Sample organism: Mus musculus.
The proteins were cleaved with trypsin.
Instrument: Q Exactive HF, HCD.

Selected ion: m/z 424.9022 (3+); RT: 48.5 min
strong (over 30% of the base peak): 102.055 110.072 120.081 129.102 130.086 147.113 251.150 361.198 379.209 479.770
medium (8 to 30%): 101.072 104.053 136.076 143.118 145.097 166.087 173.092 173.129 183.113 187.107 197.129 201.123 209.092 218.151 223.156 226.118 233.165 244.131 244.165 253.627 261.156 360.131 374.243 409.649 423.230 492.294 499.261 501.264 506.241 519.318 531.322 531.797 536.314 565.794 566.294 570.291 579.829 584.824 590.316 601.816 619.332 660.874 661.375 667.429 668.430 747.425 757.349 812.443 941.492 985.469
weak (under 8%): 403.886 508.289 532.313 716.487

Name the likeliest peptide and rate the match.
NSLLREVENAK [firm]

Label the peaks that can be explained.
imm. E	102.055
y1-H2O	129.102
y1-NH3	130.086
y1	147.113
y2-NH3	201.123
y2	218.151
y7 2+	423.230
y8 2+	479.770
y9 2+	536.314
y10 2+	579.829